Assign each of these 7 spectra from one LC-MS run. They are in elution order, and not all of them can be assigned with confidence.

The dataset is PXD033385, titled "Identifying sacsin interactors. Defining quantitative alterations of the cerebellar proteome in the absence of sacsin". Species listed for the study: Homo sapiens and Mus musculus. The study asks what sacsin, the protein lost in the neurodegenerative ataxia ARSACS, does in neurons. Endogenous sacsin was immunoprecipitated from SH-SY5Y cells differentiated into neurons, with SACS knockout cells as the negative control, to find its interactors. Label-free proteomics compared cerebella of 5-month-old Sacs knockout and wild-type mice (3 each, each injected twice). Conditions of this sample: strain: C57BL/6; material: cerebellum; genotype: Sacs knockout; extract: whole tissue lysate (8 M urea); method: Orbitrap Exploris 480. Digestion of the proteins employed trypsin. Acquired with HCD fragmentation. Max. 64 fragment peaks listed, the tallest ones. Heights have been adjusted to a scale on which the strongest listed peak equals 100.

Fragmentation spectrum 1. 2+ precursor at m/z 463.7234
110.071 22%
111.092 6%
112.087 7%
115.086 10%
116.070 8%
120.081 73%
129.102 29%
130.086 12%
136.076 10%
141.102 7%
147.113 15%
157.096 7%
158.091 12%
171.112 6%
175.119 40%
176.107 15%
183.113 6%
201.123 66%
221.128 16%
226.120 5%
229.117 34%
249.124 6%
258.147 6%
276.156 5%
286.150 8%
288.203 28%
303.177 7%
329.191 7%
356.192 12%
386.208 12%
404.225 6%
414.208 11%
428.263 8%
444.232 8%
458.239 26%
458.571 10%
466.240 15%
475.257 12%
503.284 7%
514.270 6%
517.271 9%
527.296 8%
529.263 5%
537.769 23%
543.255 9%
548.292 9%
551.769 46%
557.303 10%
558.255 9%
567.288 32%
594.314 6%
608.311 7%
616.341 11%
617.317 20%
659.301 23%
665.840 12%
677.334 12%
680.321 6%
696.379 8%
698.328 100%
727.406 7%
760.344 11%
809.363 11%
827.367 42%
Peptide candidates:
1. VEMTYQR (secure, 99%)
Modifications: none
Chemical formula: C39H63N11O13S
Cleavages seen: 6 of 6
Order taken from the database: none
Ions assigned:
110.071 22% none
111.092 6% none
112.087 7% immonium R-NH3
115.086 10% none
116.070 8% none
120.081 73% none
129.102 29% none
130.086 12% none
136.076 10% immonium Y
141.102 7% none
147.113 15% none
157.096 7% none
158.091 12% y1-NH3+
171.112 6% none
175.119 40% y1+
176.107 15% none
183.113 6% none
201.123 66% a2+
221.128 16% none
226.120 5% none
229.117 34% b2+
249.124 6% none
258.147 6% none
276.156 5% none
286.150 8% y2-NH3+
288.203 28% none
303.177 7% y2+
329.191 7% none
356.192 12% none
386.208 12% none
404.225 6% none
414.208 11% none
428.263 8% none
444.232 8% none
458.239 26% none
458.571 10% none
466.240 15% y3+
475.257 12% none
503.284 7% none
514.270 6% none
517.271 9% none
527.296 8% none
529.263 5% none
537.769 23% none
543.255 9% none
548.292 9% none
551.769 46% none
557.303 10% none
558.255 9% none
567.288 32% y4+
594.314 6% none
608.311 7% none
616.341 11% none
617.317 20% none
659.301 23% none
665.840 12% none
677.334 12% none
680.321 6% y5-H2O+
696.379 8% none
698.328 100% y5+
727.406 7% none
760.344 11% none
809.363 11% y6-H2O+
827.367 42% y6+

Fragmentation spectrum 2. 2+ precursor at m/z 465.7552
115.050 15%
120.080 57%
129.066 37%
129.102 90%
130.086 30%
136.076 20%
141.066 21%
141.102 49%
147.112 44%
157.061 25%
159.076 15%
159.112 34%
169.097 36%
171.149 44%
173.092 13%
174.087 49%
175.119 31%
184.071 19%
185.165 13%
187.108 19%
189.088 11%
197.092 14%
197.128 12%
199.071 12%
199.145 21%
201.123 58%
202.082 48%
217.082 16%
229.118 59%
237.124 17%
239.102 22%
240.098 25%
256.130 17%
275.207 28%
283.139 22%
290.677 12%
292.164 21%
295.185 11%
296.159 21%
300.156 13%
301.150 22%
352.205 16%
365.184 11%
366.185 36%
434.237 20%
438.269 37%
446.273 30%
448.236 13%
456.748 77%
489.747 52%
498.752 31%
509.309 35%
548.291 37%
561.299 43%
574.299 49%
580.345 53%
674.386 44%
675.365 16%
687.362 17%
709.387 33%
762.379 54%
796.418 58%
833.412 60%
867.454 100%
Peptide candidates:
1. QQLDSALR (probable, 90%)
Modifications: none
Chemical formula: C38H67N13O14
Cleavages seen: 4 of 7
Order taken from the database: S5-L7
Ions assigned:
115.050 15% none
120.080 57% none
129.066 37% none
129.102 90% none
130.086 30% none
136.076 20% none
141.066 21% none
141.102 49% none
147.112 44% none
157.061 25% none
159.076 15% none
159.112 34% none
169.097 36% none
171.149 44% none
173.092 13% none
174.087 49% none
175.119 31% y1+
184.071 19% none
185.165 13% none
187.108 19% none
189.088 11% none
197.092 14% none
197.128 12% none
199.071 12% none
199.145 21% none
201.123 58% none
202.082 48% none
217.082 16% none
229.118 59% none
237.124 17% none
239.102 22% none
240.098 25% b2-NH3+
256.130 17% none
275.207 28% none
283.139 22% none
290.677 12% none
292.164 21% none
295.185 11% none
296.159 21% none
300.156 13% none
301.150 22% none
352.205 16% none
365.184 11% none
366.185 36% none
434.237 20% none
438.269 37% none
446.273 30% y4+
448.236 13% none
456.748 77% precursor-H2O++
489.747 52% none
498.752 31% none
509.309 35% none
548.291 37% none
561.299 43% y5+
574.299 49% none
580.345 53% none
674.386 44% y6+
675.365 16% none
687.362 17% none
709.387 33% none
762.379 54% none
796.418 58% none
833.412 60% none
867.454 100% none

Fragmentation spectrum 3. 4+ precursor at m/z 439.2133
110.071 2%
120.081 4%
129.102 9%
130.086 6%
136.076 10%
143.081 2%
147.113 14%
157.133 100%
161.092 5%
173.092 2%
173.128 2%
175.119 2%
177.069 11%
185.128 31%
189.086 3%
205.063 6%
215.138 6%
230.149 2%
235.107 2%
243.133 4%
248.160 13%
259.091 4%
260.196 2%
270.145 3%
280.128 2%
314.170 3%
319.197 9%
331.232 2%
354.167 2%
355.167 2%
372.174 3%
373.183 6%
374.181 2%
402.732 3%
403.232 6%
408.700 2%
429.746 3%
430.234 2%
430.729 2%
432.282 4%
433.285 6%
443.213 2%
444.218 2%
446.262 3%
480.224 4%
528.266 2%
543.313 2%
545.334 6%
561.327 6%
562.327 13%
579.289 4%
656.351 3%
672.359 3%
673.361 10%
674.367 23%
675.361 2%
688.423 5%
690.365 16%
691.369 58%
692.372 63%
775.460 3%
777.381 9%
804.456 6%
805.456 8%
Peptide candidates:
1. IYNLC(cam)AERHYDTAK (uncertain, 60%)
2. something else (uncertain, 40%)
Ions assigned:
110.071 2% immonium H
120.081 4% none
129.102 9% y1-H2O+
130.086 6% y1-NH3+
136.076 10% immonium Y
143.081 2% none
147.113 14% y1+
157.133 100% none
161.092 5% none
173.092 2% none
173.128 2% none
175.119 2% none
177.069 11% none
185.128 31% none
189.086 3% none
205.063 6% none
215.138 6% none
230.149 2% none
235.107 2% none
243.133 4% none
248.160 13% none
259.091 4% none
260.196 2% none
270.145 3% none
280.128 2% none
314.170 3% none
319.197 9% y3+
331.232 2% none
354.167 2% none
355.167 2% none
372.174 3% none
373.183 6% b3-H2O+
374.181 2% none
402.732 3% none
403.232 6% none
408.700 2% none
429.746 3% none
430.234 2% none
430.729 2% none
432.282 4% none
433.285 6% none
443.213 2% none
444.218 2% none
446.262 3% none
480.224 4% none
528.266 2% none
543.313 2% none
545.334 6% none
561.327 6% none
562.327 13% none
579.289 4% b9++
656.351 3% none
672.359 3% none
673.361 10% none
674.367 23% none
675.361 2% none
688.423 5% none
690.365 16% none
691.369 58% none
692.372 63% none
775.460 3% none
777.381 9% none
804.456 6% none
805.456 8% none

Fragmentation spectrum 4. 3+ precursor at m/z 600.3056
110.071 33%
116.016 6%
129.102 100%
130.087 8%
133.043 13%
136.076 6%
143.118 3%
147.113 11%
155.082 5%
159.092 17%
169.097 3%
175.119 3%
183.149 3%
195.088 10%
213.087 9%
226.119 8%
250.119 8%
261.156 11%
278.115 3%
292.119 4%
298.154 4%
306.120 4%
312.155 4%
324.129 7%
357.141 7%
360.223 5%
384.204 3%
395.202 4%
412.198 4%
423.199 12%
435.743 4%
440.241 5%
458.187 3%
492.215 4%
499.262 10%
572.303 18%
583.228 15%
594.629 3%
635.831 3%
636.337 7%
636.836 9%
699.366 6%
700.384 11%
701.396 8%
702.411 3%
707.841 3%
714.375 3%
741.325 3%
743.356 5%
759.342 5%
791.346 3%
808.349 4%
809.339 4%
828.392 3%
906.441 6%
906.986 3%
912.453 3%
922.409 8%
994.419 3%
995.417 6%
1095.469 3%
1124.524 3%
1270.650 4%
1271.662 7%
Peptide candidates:
1. SERQELADRAEELPR (probable, 90%)
Modifications: none
Chemical formula: C73H123N25O28
Cleavages seen: 5 of 14
Order taken from the database: S1-L6, A7-D8, A10-E12, L13-P14
Ions assigned:
110.071 33% none
116.016 6% none
129.102 100% none
130.087 8% none
133.043 13% none
136.076 6% none
143.118 3% none
147.113 11% none
155.082 5% none
159.092 17% none
169.097 3% none
175.119 3% y1+
183.149 3% none
195.088 10% none
213.087 9% none
226.119 8% none
250.119 8% none
261.156 11% none
278.115 3% none
292.119 4% none
298.154 4% none
306.120 4% none
312.155 4% none
324.129 7% none
357.141 7% none
360.223 5% none
384.204 3% none
395.202 4% none
412.198 4% none
423.199 12% none
435.743 4% y7++
440.241 5% none
458.187 3% none
492.215 4% none
499.262 10% none
572.303 18% none
583.228 15% none
594.629 3% precursor-NH3+++
635.831 3% none
636.337 7% none
636.836 9% none
699.366 6% none
700.384 11% none
701.396 8% none
702.411 3% none
707.841 3% b12++
714.375 3% y6+
741.325 3% none
743.356 5% b6+
759.342 5% none
791.346 3% none
808.349 4% none
809.339 4% none
828.392 3% none
906.441 6% none
906.986 3% none
912.453 3% none
922.409 8% none
994.419 3% none
995.417 6% none
1095.469 3% none
1124.524 3% none
1270.650 4% none
1271.662 7% none

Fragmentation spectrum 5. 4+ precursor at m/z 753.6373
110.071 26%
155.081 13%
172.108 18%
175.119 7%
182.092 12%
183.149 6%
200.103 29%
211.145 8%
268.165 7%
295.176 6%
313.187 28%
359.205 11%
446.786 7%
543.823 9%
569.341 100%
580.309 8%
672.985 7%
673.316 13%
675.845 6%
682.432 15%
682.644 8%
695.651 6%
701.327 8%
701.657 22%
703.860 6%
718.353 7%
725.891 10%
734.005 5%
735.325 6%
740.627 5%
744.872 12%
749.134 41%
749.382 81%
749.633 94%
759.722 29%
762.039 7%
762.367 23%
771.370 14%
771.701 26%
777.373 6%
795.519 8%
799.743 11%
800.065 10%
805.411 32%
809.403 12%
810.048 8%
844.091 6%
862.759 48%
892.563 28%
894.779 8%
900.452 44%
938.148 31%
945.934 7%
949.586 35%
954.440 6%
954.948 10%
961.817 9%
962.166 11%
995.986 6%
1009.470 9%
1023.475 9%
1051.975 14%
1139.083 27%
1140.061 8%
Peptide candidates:
1. QAILGDHPSSFRHDGYGSHGPLLPLPSR (secure, 99%)
Modifications: none
Chemical formula: C134H203N41O39
Cleavages seen: 14 of 27
Order taken from the database: G5-D6, P8-D14, G15-S18, P21-L22, P24-L25, P26-S27
Ions assigned:
110.071 26% immonium H
155.081 13% int(GP)
172.108 18% a2+
175.119 7% y1+
182.092 12% b2-H2O+
183.149 6% int(PL-CO)
200.103 29% b2+
211.145 8% int(PL)
268.165 7% int(GPL)
295.176 6% b3-H2O+
313.187 28% b3+
359.205 11% y3+
446.786 7% y8++
543.823 9% y10++
569.341 100% y5+
580.309 8% b6-H2O+
672.985 7% none
673.316 13% none
675.845 6% none
682.432 15% y6+
682.644 8% none
695.651 6% none
701.327 8% none
701.657 22% none
703.860 6% y26++++
718.353 7% b7-NH3+
725.891 10% y14++
734.005 5% none
735.325 6% none
740.627 5% none
744.872 12% none
749.134 41% precursor-H2O++++
749.382 81% precursor-NH3++++
749.633 94% precursor-NH3++++ 13C
759.722 29% y21+++
762.039 7% none
762.367 23% none
771.370 14% none
771.701 26% none
777.373 6% b22+++
795.519 8% none
799.743 11% none
800.065 10% none
805.411 32% y22+++
809.403 12% none
810.048 8% none
844.091 6% none
862.759 48% y24+++
892.563 28% y8+
894.779 8% none
900.452 44% y25+++
938.148 31% y26+++
945.934 7% none
949.586 35% y9+
954.440 6% b18-H2O++
954.948 10% b18-H2O++ 13C
961.817 9% y27+++
962.166 11% none
995.986 6% none
1009.470 9% none
1023.475 9% b19-NH3++
1051.975 14% b20-NH3++
1139.083 27% y21++
1140.061 8% none

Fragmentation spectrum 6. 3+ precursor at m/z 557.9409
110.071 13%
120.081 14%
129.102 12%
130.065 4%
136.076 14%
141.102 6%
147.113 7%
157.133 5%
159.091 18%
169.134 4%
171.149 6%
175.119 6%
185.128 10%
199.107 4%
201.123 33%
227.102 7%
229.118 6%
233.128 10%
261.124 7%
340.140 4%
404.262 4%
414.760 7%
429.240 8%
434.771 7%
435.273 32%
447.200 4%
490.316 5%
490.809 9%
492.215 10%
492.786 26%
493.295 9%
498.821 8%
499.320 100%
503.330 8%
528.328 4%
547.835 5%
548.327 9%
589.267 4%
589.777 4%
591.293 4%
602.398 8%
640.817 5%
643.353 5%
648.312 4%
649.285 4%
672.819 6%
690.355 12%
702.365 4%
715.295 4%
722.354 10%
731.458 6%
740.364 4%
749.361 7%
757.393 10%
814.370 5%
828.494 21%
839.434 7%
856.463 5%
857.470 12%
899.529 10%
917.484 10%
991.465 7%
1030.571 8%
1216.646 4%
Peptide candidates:
1. DIVNM(ox)LMHHDRFK (probable, 85%)
2. DIVNMLM(ox)HHDRFK (outside chance, 15%)
Modifications: oxidation on M5
Chemical formula: C72H114N22O20S2
Cleavages seen: 6 of 12
Order taken from the database: D1-I2, N4-M5, L6-M7, H9-F12
Ions assigned (best match):
110.071 13% immonium H
120.081 14% immonium F
129.102 12% y1-H2O+
130.065 4% none
136.076 14% none
141.102 6% none
147.113 7% y1+
157.133 5% none
159.091 18% none
169.134 4% none
171.149 6% none
175.119 6% none
185.128 10% none
199.107 4% none
201.123 33% a2+
227.102 7% none
229.118 6% b2+
233.128 10% none
261.124 7% none
340.140 4% none
404.262 4% none
414.760 7% none
429.240 8% none
434.771 7% none
435.273 32% none
447.200 4% none
490.316 5% none
490.809 9% none
492.215 10% none
492.786 26% none
493.295 9% none
498.821 8% none
499.320 100% none
503.330 8% none
528.328 4% none
547.835 5% none
548.327 9% none
589.267 4% b5+
589.777 4% none
591.293 4% none
602.398 8% none
640.817 5% y10-CH4SO++
643.353 5% none
648.312 4% none
649.285 4% none
672.819 6% y10++
690.355 12% y11-CH4SO++
702.365 4% y5+
715.295 4% none
722.354 10% y11++
731.458 6% none
740.364 4% none
749.361 7% none
757.393 10% none
814.370 5% none
828.494 21% none
839.434 7% y6+
856.463 5% none
857.470 12% none
899.529 10% none
917.484 10% none
991.465 7% none
1030.571 8% none
1216.646 4% none
Likely also present: HWPFM(ox)VVNDAGRPK, 3+, precursor 557.28. Ions: y5+ 528.33, y6+ 643.35, y7+ 757.39, b6+ 814.37, y8+ 856.46

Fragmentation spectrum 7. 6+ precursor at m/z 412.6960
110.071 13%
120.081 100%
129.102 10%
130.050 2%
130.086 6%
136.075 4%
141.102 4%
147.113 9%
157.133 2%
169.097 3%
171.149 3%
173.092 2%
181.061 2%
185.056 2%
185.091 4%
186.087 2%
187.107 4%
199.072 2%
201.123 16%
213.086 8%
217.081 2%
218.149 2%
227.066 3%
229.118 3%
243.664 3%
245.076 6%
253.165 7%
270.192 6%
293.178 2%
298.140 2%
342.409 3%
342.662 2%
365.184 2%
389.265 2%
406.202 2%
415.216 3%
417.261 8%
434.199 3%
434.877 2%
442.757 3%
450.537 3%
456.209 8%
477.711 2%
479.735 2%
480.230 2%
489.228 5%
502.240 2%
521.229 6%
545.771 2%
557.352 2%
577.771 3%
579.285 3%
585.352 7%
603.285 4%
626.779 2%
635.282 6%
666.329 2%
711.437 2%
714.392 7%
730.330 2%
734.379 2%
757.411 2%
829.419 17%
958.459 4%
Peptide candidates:
1. LRFPAEDEFPDLSSHNNHM(ox)AK (secure, 99%)
Modifications: oxidation on M19
Chemical formula: C107H159N31O35S
Cleavages seen: 17 of 20
Order taken from the database: L1-R2, P4-A5
Ions assigned:
110.071 13% immonium H
120.081 100% immonium F
129.102 10% y1-H2O+
130.050 2% none
130.086 6% y1-NH3+
136.075 4% none
141.102 4% int(PA-CO)
147.113 9% y1+
157.133 2% none
169.097 3% int(PA)
171.149 3% none
173.092 2% none
181.061 2% none
185.056 2% none
185.091 4% int(PD-CO)
186.087 2% none
187.107 4% none
199.072 2% none
201.123 16% y2-NH3+
213.086 8% int(PD)
217.081 2% int(ED-CO)
218.149 2% y2+
227.066 3% int(ED-H2O)
229.118 3% int(DL)
243.664 3% none
245.076 6% int(ED)
253.165 7% b2-NH3+
270.192 6% b2+
293.178 2% b5++
298.140 2% int(PAE)
342.409 3% none
342.662 2% none
365.184 2% y3+
389.265 2% a3+
406.202 2% none
415.216 3% b7++
417.261 8% b3+
434.199 3% y7++
434.877 2% none
442.757 3% none
450.537 3% none
456.209 8% y12+++
477.711 2% y8++
479.735 2% b8++
480.230 2% none
489.228 5% y9-CH4SO++
502.240 2% y4+
521.229 6% y9++
545.771 2% y10-CH4SO++
557.352 2% a5+
577.771 3% y10++
579.285 3% none
585.352 7% b5+
603.285 4% y11-CH4SO++
626.779 2% none
635.282 6% y11++
666.329 2% y6-CH4SO+
711.437 2% none
714.392 7% b6+
730.330 2% y6+
734.379 2% none
757.411 2% none
829.419 17% b7+
958.459 4% b8+